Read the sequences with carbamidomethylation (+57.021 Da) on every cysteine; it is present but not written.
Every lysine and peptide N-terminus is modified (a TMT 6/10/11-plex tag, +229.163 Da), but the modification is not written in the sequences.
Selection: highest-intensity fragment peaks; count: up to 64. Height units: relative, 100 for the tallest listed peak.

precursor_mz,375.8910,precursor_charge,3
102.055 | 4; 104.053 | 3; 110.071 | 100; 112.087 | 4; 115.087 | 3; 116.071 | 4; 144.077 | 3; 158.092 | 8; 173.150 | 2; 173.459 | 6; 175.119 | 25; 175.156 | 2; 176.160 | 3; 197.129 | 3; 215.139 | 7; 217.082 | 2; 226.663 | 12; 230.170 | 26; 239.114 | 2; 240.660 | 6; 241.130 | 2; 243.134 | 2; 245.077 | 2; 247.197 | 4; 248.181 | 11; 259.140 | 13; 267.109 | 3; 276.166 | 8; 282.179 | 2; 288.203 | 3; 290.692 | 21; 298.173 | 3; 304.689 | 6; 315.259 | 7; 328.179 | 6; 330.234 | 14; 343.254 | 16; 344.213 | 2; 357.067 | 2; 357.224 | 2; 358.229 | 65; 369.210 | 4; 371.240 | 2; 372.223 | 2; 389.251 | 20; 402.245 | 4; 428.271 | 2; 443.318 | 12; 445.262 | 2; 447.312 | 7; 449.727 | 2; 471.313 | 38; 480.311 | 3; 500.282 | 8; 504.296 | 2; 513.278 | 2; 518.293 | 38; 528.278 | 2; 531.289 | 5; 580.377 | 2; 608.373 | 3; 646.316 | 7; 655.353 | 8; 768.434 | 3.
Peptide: QLHEITR
Match probability: 0.99
Molecular formula: C46[13C]4H85N14[15N]O14
Intensity explained: 73%
Bond coverage: 6 of 6
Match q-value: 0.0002
From protein: Ubiquitin carboxyl-terminal hydrolase 24 (USP24, Q9UPU5)
Species: Homo sapiens
Neutral mass: 1124.651 Da
Fragment assignments: {"imm E": 102.06, "imm H": 110.07, "imm R-NH3": 112.09, "y1-NH3": 158.09, "y1": 175.12, "internal IT-H2O": 197.13, "internal IT": 215.14, "intact tag": 230.17, "internal HE-CO": 239.11, "internal EI": 243.13, "y2-NH3": 259.14, "internal HE": 267.11, "y2": 276.17, "b3²⁺": 304.69, "y5²⁺": 328.18, "a1": 330.23, "b1": 358.23, "b4²⁺": 369.21, "y3-H2O": 371.24, "y3-NH3": 372.22, "y3": 389.25, "a2": 443.32, "b2": 471.31, "y4-H2O": 500.28, "y4": 518.29, "a3": 580.38, "b3": 608.37, "y5": 655.35, "y6": 768.43}

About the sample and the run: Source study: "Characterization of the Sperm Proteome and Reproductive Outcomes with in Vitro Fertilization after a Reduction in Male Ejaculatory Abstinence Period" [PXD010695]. In terms of species, the sample is from Homo sapiens. Sample details: material: sperm from semen; clinical group: normal. Protease used: trypsin. The instrument in this experiment was Orbitrap Fusion; ions were fragmented by HCD.